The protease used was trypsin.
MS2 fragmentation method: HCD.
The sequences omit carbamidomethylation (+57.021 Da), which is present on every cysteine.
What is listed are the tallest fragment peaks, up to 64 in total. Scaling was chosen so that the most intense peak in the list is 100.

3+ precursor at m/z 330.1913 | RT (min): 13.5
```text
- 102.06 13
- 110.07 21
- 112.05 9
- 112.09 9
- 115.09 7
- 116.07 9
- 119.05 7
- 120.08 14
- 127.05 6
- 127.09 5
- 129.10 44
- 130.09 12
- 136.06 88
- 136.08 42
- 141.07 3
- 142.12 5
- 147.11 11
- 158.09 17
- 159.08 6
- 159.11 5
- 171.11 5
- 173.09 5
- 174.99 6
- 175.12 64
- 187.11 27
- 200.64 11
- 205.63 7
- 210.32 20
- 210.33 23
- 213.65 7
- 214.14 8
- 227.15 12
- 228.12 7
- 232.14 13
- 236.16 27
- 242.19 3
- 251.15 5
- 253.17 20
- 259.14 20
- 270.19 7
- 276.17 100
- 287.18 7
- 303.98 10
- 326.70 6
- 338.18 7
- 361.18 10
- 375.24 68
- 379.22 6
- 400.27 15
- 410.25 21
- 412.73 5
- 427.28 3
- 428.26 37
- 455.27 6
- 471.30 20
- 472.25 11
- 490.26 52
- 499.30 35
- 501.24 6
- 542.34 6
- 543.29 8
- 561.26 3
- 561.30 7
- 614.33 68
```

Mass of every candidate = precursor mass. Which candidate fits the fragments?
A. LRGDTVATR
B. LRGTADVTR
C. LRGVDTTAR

B, namely LRGTADVTR. b and y ions matched to peaks: 4 for A, 9 for B and 3 for C.

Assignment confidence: 99%
Fragment ions: 175.12 = y1, 276.17 = y2, 375.24 = y3, 490.26 = y4, 561.30 = y5, 270.19 = b2, 428.26 = b4, 499.30 = b5, 614.33 = b6, 158.09 = y1-NH3, 259.14 = y2-NH3, 472.25 = y4-H2O, 543.29 = y5-H2O, 253.17 = b2-NH3, 127.09 = b2-NH3²⁺, 410.25 = b4-H2O, 205.63 = b4-H2O²⁺, 400.27 = a4, 471.30 = a5, 141.07 = internal-GT-H2O, 159.08 = internal-GT, 173.09 = internal-TA, 112.09 = imm(R-NH3)